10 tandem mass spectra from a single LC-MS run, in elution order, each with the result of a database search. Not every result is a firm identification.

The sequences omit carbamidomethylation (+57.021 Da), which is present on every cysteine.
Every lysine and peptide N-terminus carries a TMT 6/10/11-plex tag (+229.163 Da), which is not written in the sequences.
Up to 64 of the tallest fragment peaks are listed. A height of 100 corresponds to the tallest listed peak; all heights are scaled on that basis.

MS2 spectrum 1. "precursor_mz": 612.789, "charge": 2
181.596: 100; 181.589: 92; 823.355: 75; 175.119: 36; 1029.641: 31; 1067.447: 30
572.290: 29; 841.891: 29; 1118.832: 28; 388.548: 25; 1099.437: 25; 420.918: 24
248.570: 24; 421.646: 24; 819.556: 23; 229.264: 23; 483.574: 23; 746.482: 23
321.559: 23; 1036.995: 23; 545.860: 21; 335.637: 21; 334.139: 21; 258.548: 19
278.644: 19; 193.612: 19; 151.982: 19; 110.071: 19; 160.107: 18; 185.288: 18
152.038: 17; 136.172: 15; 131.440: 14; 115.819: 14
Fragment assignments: -
Sequence: not identified

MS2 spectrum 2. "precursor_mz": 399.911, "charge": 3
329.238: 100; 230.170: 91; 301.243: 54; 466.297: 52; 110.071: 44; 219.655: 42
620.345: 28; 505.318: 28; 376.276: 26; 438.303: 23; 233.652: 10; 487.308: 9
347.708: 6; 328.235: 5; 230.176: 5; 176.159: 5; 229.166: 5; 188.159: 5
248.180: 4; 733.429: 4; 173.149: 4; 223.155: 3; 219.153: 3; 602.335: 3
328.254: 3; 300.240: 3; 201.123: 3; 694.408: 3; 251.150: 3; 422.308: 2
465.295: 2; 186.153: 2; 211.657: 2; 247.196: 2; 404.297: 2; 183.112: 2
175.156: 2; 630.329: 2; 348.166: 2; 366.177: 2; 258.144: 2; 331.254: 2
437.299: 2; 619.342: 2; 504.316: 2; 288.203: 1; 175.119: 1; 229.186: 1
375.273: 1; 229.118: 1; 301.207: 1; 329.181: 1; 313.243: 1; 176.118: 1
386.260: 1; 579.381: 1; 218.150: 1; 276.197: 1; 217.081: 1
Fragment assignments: -
Sequence: unknown

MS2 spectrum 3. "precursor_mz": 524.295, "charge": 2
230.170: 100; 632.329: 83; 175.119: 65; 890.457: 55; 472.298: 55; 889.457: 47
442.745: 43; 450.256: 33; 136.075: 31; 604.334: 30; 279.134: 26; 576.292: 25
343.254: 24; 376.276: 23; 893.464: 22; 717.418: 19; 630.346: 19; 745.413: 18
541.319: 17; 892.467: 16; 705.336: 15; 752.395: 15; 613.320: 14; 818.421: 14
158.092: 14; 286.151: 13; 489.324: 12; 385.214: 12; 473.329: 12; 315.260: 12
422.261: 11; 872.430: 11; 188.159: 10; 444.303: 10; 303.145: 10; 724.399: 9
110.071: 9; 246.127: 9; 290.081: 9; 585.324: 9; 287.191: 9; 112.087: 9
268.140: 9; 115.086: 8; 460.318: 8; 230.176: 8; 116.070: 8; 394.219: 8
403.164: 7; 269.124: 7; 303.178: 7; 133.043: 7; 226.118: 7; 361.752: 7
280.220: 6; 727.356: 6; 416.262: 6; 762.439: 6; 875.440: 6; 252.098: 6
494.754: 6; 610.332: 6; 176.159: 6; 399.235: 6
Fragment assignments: -
Sequence: unassigned

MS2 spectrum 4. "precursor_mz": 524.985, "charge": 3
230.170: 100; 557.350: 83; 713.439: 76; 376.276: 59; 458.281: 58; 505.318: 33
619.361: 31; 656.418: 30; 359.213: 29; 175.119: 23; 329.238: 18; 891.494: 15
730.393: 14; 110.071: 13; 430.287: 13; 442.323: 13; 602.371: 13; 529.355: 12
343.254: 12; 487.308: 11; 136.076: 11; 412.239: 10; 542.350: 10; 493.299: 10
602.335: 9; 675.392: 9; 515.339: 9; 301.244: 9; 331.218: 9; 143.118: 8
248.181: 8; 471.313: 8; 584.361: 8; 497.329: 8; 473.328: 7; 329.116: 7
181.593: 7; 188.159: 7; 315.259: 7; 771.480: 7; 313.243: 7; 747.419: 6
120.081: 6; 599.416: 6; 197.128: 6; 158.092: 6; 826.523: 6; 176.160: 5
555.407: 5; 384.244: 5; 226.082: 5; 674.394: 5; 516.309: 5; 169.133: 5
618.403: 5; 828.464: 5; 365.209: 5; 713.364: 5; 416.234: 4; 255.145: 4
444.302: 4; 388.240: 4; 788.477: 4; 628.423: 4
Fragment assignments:
cleaved tag: 230.17
a1: 331.22
b1: 359.21
y4-H2O(2+): 365.21
y1: 376.28
a2: 430.29
b2: 458.28
y2-H2O: 487.31
y2: 505.32
a3: 529.36
b3: 557.35
y3-NH3: 602.34
y3: 619.36
a4: 628.42
b4: 656.42
b5: 713.44
y4-NH3: 730.39
y4: 747.42
b6: 826.52
Sequence: EVVVGLQNEK
Probability correct: 99%
Modified residues: only the fixed ones; Share of listed intensity explained: 62%; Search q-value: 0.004

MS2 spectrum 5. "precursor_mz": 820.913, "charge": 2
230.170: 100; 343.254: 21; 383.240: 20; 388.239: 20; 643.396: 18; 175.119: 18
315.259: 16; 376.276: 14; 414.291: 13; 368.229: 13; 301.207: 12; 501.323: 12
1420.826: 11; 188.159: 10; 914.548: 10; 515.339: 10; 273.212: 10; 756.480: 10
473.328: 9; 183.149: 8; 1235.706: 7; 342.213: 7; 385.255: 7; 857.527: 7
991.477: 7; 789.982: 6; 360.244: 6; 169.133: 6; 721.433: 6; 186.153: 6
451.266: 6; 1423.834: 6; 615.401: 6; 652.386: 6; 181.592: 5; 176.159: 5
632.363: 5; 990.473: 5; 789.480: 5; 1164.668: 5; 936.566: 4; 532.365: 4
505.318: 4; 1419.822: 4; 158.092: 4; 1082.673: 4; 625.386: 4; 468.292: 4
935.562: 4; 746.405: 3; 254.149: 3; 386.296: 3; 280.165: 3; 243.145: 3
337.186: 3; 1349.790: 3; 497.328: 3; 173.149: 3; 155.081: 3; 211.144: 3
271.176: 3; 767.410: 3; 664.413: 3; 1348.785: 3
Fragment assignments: -
Sequence: not identified
Seems to contain ions of: ASLMNEDFEK [z=2] - y1 376.28, b2 388.24, b3 501.32, y2 505.32, b4 632.36, y3 652.39, b5 746.41, y4 767.41, b7 990.47

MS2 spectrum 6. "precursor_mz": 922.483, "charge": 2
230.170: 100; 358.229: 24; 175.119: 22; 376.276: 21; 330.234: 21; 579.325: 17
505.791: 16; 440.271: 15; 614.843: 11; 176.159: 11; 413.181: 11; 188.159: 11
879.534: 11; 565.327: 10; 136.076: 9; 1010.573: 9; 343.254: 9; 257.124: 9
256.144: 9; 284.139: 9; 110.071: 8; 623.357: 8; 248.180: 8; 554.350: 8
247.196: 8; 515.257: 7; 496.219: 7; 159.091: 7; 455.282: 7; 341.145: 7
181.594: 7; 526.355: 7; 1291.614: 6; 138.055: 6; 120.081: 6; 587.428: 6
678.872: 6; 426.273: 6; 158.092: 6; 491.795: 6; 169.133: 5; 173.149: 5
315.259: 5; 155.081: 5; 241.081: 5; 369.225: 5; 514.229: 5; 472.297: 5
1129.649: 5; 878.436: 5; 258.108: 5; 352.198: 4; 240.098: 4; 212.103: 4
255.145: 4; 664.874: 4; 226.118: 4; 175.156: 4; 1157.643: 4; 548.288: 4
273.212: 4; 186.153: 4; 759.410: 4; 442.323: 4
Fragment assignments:
immonium Y: 136.08
y1-NH3: 158.09
immonium W: 159.09
y1: 175.12
internal PGA: 226.12
cleaved tag: 230.17
a1: 330.23
internal PGAD: 341.15
b1: 358.23
internal PWE: 413.18
b2: 455.28
internal PWET: 514.23
y5: 515.26
a3: 526.36
b3: 554.35
y8: 878.44
Sequence: QPVPWETVYPGADR
Probability correct: 75%

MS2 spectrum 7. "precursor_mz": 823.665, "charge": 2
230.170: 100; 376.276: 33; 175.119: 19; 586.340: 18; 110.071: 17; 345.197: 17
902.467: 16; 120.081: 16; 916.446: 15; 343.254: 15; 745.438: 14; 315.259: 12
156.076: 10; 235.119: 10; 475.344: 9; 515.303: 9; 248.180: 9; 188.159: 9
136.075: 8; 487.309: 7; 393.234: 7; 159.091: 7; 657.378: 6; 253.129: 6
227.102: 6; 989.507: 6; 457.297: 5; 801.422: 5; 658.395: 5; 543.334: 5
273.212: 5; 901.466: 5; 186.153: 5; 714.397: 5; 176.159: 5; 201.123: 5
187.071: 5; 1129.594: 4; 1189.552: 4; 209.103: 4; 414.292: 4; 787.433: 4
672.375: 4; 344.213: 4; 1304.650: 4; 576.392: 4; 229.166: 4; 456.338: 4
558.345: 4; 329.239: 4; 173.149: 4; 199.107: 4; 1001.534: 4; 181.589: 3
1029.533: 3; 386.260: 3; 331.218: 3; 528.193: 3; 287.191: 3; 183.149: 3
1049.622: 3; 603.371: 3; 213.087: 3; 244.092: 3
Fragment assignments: -
Sequence: unidentified
Seems to contain ions of: LLSDEDVQLMVR [z=2] - y1 175.12, b2 456.34, b4 658.40, y6 745.44, b6 902.47, y8 989.51, b7 1001.53, b8 1129.59, y11 1304.65

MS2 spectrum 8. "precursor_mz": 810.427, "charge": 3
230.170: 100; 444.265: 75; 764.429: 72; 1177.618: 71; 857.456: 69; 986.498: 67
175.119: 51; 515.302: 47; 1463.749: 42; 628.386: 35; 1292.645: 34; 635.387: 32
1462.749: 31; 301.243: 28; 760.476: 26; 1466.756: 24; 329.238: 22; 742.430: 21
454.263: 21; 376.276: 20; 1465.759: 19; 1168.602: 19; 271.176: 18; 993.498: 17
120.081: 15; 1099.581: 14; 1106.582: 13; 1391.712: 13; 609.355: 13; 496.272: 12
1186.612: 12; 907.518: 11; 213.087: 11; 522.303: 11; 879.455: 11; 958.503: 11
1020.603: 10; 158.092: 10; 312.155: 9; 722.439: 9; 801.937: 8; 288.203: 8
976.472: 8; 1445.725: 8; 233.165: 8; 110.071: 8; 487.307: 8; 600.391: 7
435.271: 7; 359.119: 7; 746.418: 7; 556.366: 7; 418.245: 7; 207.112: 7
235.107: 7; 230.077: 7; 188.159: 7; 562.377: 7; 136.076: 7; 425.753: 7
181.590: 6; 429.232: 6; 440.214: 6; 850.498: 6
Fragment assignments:
y1-NH3: 158.09
y1: 175.12
cleaved tag: 230.17
a1: 301.24
b1: 329.24
internal NDE: 359.12
b2: 444.27
a3: 487.31
b3: 515.30
a4: 600.39
b4: 628.39
b5: 742.43
b6: 857.46
a7: 958.50
b7: 986.50
y17(2+): 993.50
b8: 1099.58
Sequence: VDALNDEIRQLQQASTENR
Probability correct: 90%
Modified residues: only the fixed ones; Share of listed intensity explained: 45%; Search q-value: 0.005; Protein: Structural maintenance of chromosomes protein (SMC3, A0A8W4FP66); Location: 776-794
Likely also present: EHLLQGLLPDVQVPTSVK [z=3] - y1 376.28, b2 496.27, y3 562.38, b3 609.36, b4 722.44, y5 760.48, b5 850.50, b6 907.52, b7 1020.60

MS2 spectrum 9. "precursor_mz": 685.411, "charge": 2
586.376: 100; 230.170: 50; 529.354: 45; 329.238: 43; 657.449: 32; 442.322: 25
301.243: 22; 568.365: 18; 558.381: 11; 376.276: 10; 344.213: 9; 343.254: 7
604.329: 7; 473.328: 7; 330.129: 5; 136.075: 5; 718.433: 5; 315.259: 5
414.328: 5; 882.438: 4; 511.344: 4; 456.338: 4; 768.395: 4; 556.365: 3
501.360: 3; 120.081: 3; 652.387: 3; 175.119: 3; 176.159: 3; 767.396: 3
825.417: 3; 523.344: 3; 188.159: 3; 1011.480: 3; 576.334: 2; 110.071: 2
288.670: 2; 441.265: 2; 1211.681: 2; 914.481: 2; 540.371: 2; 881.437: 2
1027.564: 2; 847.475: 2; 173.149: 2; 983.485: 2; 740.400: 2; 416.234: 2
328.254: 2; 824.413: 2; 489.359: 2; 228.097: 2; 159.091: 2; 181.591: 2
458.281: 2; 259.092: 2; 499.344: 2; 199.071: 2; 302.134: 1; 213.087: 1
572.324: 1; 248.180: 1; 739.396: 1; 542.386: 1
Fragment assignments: -
Sequence: not identified

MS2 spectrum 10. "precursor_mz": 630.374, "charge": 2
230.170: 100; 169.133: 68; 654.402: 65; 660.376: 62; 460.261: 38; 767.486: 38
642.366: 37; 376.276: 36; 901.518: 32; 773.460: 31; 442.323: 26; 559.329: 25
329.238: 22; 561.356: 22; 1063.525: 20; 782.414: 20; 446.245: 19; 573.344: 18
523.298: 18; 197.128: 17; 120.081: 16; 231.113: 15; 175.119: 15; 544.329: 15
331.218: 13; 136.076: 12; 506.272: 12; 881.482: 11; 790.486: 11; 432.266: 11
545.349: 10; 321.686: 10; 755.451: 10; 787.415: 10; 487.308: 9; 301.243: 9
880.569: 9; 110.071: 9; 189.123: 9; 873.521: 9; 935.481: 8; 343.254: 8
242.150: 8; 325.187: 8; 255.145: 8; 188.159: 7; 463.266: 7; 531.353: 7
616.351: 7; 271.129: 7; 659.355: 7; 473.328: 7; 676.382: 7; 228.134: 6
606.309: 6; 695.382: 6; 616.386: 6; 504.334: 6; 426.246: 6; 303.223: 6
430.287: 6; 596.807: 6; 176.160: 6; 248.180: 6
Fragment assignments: -
Sequence: none found

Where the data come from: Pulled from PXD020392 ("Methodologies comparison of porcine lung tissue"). The analysed material came from Sus scrofa domesticus. The study compares lung proteomes of control pigs and pigs that breathed hydrogen sulfide, using this as a test case for MS2, SPS-MS3 and real-time-search MS3 acquisition of TMT-labelled peptides. All conditions are pooled in one TMT 11-plex, so each run holds a mix of control and H2S samples and differs only in acquisition method. Lung proteins extracted by boiling in SDS/NP-40 lysis buffer, BCA and in-gel quantitation, TMT 11-plex labelling, peptide fractionation, Orbitrap LC-MS with MS2, SPS-MS3 or RTS-MS3 acquisition. Sample details: material: lung tissue; tmt mix: control and hydrogen sulfide inhalation lung samples; fraction: fraction 4. The protease used was trypsin. The instrument was Orbitrap Fusion Lumos, and the fragmentation method was HCD.